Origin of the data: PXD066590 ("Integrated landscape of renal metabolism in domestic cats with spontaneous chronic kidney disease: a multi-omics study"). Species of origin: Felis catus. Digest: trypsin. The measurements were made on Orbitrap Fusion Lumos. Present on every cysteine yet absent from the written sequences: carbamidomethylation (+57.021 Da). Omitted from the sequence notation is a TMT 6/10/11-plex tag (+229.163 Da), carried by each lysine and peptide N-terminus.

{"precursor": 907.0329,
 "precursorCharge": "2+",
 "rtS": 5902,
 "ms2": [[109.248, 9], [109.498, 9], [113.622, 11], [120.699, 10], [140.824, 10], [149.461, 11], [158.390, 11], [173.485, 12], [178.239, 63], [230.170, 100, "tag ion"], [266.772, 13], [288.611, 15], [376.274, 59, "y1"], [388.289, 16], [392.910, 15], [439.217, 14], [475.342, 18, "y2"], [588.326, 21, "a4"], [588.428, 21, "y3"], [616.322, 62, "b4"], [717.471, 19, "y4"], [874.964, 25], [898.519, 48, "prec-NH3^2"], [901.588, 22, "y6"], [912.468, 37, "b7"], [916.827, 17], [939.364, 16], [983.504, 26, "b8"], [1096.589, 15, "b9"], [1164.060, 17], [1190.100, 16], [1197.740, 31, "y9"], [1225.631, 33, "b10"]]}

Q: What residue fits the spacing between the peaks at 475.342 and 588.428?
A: The distance between the peaks is 113.086, which fits the residue mass of leucine or isoleucine (L/I), 113.084.

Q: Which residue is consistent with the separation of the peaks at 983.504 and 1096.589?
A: The residue mass of leucine or isoleucine (L/I) is 113.084, which matches the gap of 113.085.

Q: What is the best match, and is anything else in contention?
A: ASNNPAQAIEIVK, firm, 99%

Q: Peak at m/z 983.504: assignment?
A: The peak at m/z 983.504 is the ion b8, which here means the first 8 residues (ASNNPAQA), charge 1+.

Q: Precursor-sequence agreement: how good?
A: Against the calculated m/z of 907.0328, the error is +0.1 ppm.

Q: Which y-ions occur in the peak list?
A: y1, y2, y3, y4, y6 and y9.

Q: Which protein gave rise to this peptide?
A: Small ribosomal subunit protein mS39 (PTCD3, A0ABI7VZY3), residues 629 to 641.